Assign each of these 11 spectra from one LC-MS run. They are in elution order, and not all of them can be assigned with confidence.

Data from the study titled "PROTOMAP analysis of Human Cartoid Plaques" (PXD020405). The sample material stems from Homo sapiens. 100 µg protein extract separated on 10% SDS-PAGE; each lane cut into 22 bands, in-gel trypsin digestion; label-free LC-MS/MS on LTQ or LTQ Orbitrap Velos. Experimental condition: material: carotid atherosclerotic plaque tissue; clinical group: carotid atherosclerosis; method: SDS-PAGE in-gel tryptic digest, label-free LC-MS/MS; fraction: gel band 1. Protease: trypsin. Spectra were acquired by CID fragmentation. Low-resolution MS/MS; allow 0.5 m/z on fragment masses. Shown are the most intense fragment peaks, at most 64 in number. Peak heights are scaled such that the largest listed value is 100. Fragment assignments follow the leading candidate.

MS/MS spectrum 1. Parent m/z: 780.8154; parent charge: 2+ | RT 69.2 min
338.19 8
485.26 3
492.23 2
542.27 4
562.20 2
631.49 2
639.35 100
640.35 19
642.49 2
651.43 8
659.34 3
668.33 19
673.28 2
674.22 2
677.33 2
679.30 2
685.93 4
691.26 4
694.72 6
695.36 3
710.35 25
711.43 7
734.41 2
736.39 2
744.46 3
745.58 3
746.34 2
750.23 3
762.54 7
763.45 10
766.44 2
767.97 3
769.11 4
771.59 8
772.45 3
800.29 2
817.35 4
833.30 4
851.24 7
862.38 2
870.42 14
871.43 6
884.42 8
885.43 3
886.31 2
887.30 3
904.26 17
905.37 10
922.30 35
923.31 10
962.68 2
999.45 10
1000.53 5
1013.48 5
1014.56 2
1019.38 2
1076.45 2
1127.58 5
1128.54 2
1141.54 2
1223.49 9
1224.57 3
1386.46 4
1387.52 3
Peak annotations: -
Ranking: unassigned
Precursor neutral mass: 1559.616 Da

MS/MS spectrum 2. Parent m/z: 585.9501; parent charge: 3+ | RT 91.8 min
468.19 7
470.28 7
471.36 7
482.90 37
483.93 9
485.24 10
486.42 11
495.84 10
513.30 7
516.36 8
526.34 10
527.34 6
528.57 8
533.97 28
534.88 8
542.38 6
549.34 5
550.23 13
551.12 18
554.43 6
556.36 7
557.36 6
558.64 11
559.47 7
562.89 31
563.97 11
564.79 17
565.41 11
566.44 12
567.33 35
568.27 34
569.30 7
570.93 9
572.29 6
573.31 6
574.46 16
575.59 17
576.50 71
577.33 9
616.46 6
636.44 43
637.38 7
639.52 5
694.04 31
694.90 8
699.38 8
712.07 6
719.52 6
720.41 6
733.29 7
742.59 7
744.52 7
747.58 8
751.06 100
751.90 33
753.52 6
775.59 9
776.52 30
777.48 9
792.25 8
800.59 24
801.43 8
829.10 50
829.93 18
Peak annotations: 516.36 is y(4) | 482.90 is y(8)++ | 562.89 is y(9)++ +C(+57.02) | 636.44 is y(10)++ +F | 694.04 is y(11)++ +D | 751.06 is y(12)++ +N | 800.59 is y(13)++ +V | 829.10 is y(14)++ +G | 485.24 is b(5) | 792.25 is b(7) +FC(+57.02)
Ranking:
1. VGVNDFC(+57.02)PM(+15.99)GFGVK(+57.02)R (confidence 0.60)
2. VGVNDFC(+57.02)P(+15.99)MGFGVK(+57.02)R (confidence 0.05)
3. anything else (confidence 0.35)
Precursor neutral mass: 1754.828 Da

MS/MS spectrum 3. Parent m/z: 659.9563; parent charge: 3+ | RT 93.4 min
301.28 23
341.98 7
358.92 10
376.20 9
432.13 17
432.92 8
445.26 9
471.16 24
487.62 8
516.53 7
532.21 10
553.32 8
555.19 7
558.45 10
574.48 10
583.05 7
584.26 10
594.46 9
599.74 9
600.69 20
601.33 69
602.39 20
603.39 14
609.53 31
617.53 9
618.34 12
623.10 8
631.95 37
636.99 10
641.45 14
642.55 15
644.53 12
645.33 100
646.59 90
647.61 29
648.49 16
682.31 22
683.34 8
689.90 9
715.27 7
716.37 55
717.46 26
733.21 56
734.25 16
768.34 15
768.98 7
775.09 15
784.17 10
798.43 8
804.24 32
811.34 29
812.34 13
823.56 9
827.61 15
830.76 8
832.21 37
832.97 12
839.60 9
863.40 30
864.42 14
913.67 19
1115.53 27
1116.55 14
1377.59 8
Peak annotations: 376.20 is y(3) +NSR | 601.33 is y(5) +PQ | 301.28 is y(5)++ | 716.37 is y(6) +D | 358.92 is y(6)++ | 863.40 is y(7) +F | 532.21 is b(4) | 645.33 is b(5) +I | 1115.53 is b(9) | 558.45 is b(9)++ | 631.95 is b(10)++ +F | 1377.59 is b(11) +D | 584.26 is y(5)-NH3 | 487.62 is y(8)-H2O++ | 602.39 is y(5) iso1 | 717.46 is y(6) iso1 | 864.42 is y(7) iso1 | 1116.55 is b(9) iso1
Ranking:
1. C(+71.04)EEVIPDEEFDPQNSR (confidence 0.70)
2. anything else (confidence 0.30)
Precursor neutral mass: 1976.847 Da

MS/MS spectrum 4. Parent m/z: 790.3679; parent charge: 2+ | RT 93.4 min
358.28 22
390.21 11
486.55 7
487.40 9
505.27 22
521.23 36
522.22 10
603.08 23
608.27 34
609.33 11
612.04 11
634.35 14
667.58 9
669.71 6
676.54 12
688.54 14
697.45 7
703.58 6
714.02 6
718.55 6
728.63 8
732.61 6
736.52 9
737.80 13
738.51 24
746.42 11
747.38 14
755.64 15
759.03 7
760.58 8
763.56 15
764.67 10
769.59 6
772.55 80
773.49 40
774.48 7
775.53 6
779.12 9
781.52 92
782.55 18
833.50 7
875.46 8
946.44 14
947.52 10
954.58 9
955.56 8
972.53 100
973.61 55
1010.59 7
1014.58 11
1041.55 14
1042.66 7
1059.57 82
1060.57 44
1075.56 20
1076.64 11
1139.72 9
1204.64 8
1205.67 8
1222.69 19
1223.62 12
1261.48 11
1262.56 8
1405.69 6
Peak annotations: 390.21 is y(4) | 505.27 is y(5) +D | 634.35 is y(6) +E | 747.38 is y(7) +L | 875.46 is y(8) +Q | 972.53 is y(9) +P | 1059.57 is y(10) +S | 1222.69 is y(11) +Y | 612.04 is y(11)++ | 676.54 is y(12)++ +E | 358.28 is b(3) +(+27.99)-SIE | 521.23 is b(4) +Y | 608.27 is b(5) +S | 833.50 is b(7) +PQ | 946.44 is b(8) +L | 1075.56 is b(9) +E | 1261.48 is b(11) +DA | 1405.69 is b(13) +GS | 954.58 is y(9)-H2O | 1041.55 is y(10)-H2O | 1204.64 is y(11)-H2O | 1205.67 is y(11)-NH3 | 781.52 is prec-H2O++ | 522.22 is b(4) iso1 | 609.33 is b(5) iso1 | 947.52 is b(8) iso1 | 973.61 is y(9) iso1 | 1042.66 is y(10)-H2O iso1 | 1060.57 is y(10) iso1 | 1076.64 is b(9) iso1 | 1223.62 is y(11) iso1 | 1262.56 is b(11) iso1
Ranking:
1. (+27.99)-SIEYSPQLEDAGSR (confidence 0.90)
Formula: C66H102N18O27; Theoretical neutral mass: 1578.7162 Da; Bond coverage: 11 of 13; Precursor neutral mass: 1578.721 Da; Stretches of unproven order: S1-I2, G12-S13

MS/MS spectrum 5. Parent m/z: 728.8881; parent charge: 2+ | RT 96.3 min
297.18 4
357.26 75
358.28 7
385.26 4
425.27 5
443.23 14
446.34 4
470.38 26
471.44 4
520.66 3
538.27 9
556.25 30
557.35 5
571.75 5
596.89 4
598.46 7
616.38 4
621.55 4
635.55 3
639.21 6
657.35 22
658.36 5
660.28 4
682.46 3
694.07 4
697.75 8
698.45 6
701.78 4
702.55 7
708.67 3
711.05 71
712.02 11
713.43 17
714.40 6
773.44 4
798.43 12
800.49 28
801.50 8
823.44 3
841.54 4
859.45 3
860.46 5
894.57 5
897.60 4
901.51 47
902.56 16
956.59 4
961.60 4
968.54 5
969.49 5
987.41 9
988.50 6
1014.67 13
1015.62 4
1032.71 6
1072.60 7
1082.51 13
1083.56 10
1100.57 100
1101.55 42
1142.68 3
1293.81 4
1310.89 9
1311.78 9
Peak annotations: 357.26 is y(3) +PIK | 470.38 is y(4) +L | 598.46 is y(5) +Q | 713.43 is y(6) +D | 800.49 is y(7) +S | 901.51 is y(8) +T | 1014.67 is y(9) +L | 1142.68 is y(10) +Q | 443.23 is b(4) | 556.25 is b(5) +L | 657.35 is b(6) +T | 859.45 is b(8) +SD | 987.41 is b(9) +Q | 1100.57 is b(10) +L | 297.18 is b(3)-H2O | 425.27 is b(4)-H2O | 538.27 is b(5)-H2O | 841.54 is b(8)-H2O | 969.49 is b(9)-H2O | 1082.51 is b(10)-H2O | 1072.60 is a(10) | 358.28 is y(3) iso1 | 471.44 is y(4) iso1 | 557.35 is b(5) iso1 | 658.36 is b(6) iso1 | 714.40 is y(6) iso1 | 801.50 is y(7) iso1 | 902.56 is y(8) iso1 | 988.50 is b(9) iso1 | 1015.62 is y(9) iso1 | 1101.55 is b(10) iso1
Ranking:
1. (+27.99)-TGQQLTSDQLPIK (confidence 0.80)
2. anything else (confidence 0.20)
Precursor neutral mass: 1455.762 Da

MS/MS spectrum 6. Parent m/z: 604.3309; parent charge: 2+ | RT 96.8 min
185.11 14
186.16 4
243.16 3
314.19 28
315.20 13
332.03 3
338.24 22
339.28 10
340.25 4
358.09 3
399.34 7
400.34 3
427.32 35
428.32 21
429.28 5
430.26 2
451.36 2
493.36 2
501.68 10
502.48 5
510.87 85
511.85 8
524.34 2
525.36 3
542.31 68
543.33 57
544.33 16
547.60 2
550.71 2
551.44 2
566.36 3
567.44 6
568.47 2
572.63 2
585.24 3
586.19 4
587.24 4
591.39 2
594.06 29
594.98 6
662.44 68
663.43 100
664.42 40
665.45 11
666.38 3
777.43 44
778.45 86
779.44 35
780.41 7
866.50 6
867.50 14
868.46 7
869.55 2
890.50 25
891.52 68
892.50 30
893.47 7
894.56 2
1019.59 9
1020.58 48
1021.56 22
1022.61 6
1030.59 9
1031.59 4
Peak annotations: 663.43 is y(5) | 778.45 is y(6) +N(+0.98) | 891.52 is y(7) +L | 1020.58 is y(8) +E | 510.87 is y(8)++ | 186.16 is b(2) +GK | 315.20 is b(3) +E | 428.32 is b(4) +L | 1031.59 is b(9) | 525.36 is b(5)-H2O | 890.50 is a(8) | 429.28 is b(4) iso1 | 664.42 is y(5) iso1 | 779.44 is y(6) iso1 | 892.50 is y(7) iso1 | 1021.56 is y(8) iso1
Ranking:
1. GKELN(+0.98)C(+57.02)KSIR isolated at M+2 (confidence 0.50)
2. GKELNC(+57.02)KSIR isolated at M+3 (confidence 0.40)
Precursor neutral mass: 1206.647 Da (M+2 peak)

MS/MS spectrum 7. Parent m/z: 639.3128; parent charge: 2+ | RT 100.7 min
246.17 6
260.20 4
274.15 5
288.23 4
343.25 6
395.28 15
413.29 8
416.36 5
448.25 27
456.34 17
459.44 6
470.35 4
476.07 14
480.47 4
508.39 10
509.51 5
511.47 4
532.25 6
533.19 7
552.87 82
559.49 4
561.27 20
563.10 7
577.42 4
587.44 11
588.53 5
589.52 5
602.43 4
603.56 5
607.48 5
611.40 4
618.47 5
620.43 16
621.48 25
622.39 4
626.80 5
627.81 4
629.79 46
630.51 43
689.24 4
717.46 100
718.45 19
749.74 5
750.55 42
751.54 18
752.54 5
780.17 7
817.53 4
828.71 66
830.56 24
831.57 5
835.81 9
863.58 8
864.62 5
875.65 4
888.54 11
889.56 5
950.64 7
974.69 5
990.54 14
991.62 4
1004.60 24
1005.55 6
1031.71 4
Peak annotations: 416.36 is y(4) | 620.43 is y(6) +GF | 717.46 is y(7) +P | 830.56 is y(8) +L | 990.54 is y(9) +C(+57.02) | 288.23 is b(2) +C(+71.04)L | 448.25 is b(3) +C(+57.02) | 561.27 is b(4) +L | 602.43 is y(6)-H2O | 260.20 is a(2) | 630.51 is prec-H2O++ | 718.45 is y(7) iso1 | 831.57 is y(8) iso1 | 991.62 is y(9) iso1
Ranking:
1. C(+71.04)LC(+57.02)LPGFSGPR (confidence 0.65)
2. anything else (confidence 0.35)
Precursor neutral mass: 1276.611 Da

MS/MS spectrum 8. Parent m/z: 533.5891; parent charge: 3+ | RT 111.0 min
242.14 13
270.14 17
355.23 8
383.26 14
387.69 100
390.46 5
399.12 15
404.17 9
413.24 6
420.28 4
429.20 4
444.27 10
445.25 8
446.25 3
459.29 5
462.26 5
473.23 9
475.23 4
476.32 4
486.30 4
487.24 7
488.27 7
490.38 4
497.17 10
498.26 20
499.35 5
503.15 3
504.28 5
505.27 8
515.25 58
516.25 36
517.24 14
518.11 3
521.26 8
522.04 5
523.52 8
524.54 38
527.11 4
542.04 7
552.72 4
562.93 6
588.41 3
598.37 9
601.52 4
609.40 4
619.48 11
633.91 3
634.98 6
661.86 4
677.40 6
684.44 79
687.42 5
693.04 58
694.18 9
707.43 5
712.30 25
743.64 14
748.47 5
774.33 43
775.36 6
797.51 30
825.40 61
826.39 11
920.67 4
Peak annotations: 404.17 is y(4) | 517.24 is y(5) +L | 677.40 is y(6) +C(+57.02) | 774.33 is y(7) +P | 387.69 is y(7)++ | 444.27 is y(8)++ +I | 588.41 is y(10)++ +C(+57.02)Q | 661.86 is y(11)++ +F | 743.64 is y(12)++ +Y | 712.30 is b(5) | 825.40 is b(6) +I | 413.24 is b(6)++ | 598.37 is b(9)++ +PC(+57.02)L | 684.44 is b(11)++ +N(+0.98)G | 518.11 is y(5) iso1 | 775.36 is y(7) iso1 | 826.39 is b(6) iso1
Ranking:
1. IYFC(+57.02)QIPC(+57.02)LN(+0.98)GGR (confidence 0.98)
Formula: C70H107N19O20S2; Theoretical neutral mass: 1597.7381 Da; Bond coverage: 9 of 12; Precursor neutral mass: 1597.745 Da; Stretches of unproven order: C4-Q5, N10-G11, G12-R13

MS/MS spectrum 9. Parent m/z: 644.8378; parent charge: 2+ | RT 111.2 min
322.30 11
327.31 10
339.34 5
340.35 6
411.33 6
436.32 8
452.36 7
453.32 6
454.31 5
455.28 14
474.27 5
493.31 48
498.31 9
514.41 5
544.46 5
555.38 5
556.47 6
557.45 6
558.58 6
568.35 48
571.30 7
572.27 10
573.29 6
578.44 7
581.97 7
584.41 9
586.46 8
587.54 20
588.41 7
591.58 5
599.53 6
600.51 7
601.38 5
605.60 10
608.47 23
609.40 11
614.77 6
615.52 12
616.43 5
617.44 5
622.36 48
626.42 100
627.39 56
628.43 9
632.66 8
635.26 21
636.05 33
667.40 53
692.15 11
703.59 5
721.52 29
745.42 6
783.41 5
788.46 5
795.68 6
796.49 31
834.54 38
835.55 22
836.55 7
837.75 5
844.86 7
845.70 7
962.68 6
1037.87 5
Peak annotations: 322.30 is y(2) +FR | 436.32 is y(3) +N | 493.31 is y(4) +G | 622.36 is y(5) +E | 721.52 is y(6) +V | 834.54 is y(7) +L | 962.68 is y(8) +Q | 327.31 is b(3) +(+27.99)-GQL | 455.28 is b(4) +Q | 568.35 is b(5) +L | 667.40 is b(6) +V | 796.49 is b(7) +E | 636.05 is prec-H2O++ | 835.55 is y(7) iso1
Ranking:
1. (+27.99)-GQLQLVEGNFR (confidence 0.90)
Formula: C56H89N17O18; Theoretical neutral mass: 1287.6571 Da; Bond coverage: 7 of 10; Precursor neutral mass: 1287.661 Da; Stretches of unproven order: G1-L3, F10-R11

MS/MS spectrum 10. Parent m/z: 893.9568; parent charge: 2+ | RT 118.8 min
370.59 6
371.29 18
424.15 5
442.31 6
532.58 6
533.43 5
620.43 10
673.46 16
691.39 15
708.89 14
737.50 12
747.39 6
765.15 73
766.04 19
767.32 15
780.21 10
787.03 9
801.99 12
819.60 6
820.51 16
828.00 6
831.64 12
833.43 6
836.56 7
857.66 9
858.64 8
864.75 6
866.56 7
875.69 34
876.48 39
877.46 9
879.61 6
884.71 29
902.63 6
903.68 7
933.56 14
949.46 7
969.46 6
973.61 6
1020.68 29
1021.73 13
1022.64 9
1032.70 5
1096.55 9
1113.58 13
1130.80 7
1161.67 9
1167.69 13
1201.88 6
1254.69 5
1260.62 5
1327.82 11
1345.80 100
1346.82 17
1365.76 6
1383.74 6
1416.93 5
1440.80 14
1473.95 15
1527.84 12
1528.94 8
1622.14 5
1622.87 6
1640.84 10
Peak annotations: 533.43 is y(5) | 620.43 is y(6) +S | 691.39 is y(7) +A | 820.51 is y(8) +E | 933.56 is y(9) +L | 1020.68 is y(10) +S | 1345.80 is y(13) +PDL | 1416.93 is y(14) +A | 708.89 is y(14)++ | 1473.95 is y(15) +G | 737.50 is y(15)++ | 787.03 is y(16)++ +V | 371.29 is b(4) | 442.31 is b(5) +A | 1096.55 is b(11) | 1167.69 is b(12) +A | 1254.69 is b(13) +S | 1383.74 is b(14) +E | 1440.80 is b(15) +G | 1527.84 is b(16) +S | 1640.84 is b(17) +I | 1327.82 is y(13)-H2O | 836.56 is b(9)-H2O | 949.46 is b(10)-H2O | 1365.76 is b(14)-H2O | 1622.87 is b(17)-H2O | 673.46 is y(7)-H2O or y(13)++ | 1021.73 is y(10) iso1 | 1346.82 is y(13) iso1 | 1528.94 is b(16) iso1
Ranking:
1. (+27.99)-VSVGAPDLSLEASEGSIK (confidence 0.80)
2. VS(+27.99)VGAPDLSLEASEGSIK (confidence 0.05)
3. anything else (confidence 0.15)
Precursor neutral mass: 1785.899 Da

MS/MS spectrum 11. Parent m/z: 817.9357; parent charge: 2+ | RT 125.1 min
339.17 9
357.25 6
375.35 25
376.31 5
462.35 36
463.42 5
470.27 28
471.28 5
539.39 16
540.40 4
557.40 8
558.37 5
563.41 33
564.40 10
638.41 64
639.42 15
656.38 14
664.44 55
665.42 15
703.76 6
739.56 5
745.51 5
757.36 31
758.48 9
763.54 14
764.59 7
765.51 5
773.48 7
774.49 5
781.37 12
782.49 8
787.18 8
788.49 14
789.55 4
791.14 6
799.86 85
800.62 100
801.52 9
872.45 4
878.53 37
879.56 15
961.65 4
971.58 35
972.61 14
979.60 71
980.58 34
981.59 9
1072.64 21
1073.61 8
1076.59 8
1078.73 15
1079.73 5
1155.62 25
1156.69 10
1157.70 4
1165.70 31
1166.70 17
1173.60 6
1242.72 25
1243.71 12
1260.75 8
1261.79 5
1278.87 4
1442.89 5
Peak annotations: 375.35 is y(3) +SLR | 462.35 is y(4) +S | 563.41 is y(5) +T | 664.44 is y(6) +T | 763.54 is y(7) +V | 878.53 is y(8) +D | 979.60 is y(9) +T | 1078.73 is y(10) +V | 1165.70 is y(11) +S | 1278.87 is y(12) +L | 357.25 is b(3) +(+27.99)-LSQ | 470.27 is b(4) +L | 557.40 is b(5) +S | 656.38 is b(6) +V | 757.36 is b(7) +T | 872.45 is b(8) +D | 971.58 is b(9) +V | 1072.64 is b(10) +T | 1173.60 is b(11) +T | 745.51 is y(7)-H2O | 961.65 is y(9)-H2O | 339.17 is b(3)-H2O | 539.39 is b(5)-H2O | 638.41 is b(6)-H2O | 739.56 is b(7)-H2O | 1155.62 is b(11)-H2O | 1242.72 is b(12)-H2O | 1442.89 is b(14)-H2O | 376.31 is y(3) iso1 | 463.42 is y(4) iso1 | 471.28 is b(4) iso1 | 564.40 is y(5) iso1 | 665.42 is y(6) iso1 | 758.48 is b(7) iso1 | 764.59 is y(7) iso1 | 879.56 is y(8) iso1 | 972.61 is b(9) iso1 | 980.58 is y(9) iso1 | 1073.61 is b(10) iso1 | 1079.73 is y(10) iso1 | 1166.70 is y(11) iso1
Ranking:
1. (+27.99)-LSQLSVTDVTTSSLR (confidence 0.85)
2. anything else (confidence 0.15)
Formula: C68H119N19O27; Theoretical neutral mass: 1633.8523 Da; Bond coverage: 10 of 14; Precursor neutral mass: 1633.857 Da; Stretches of unproven order: L1-Q3, S13-R15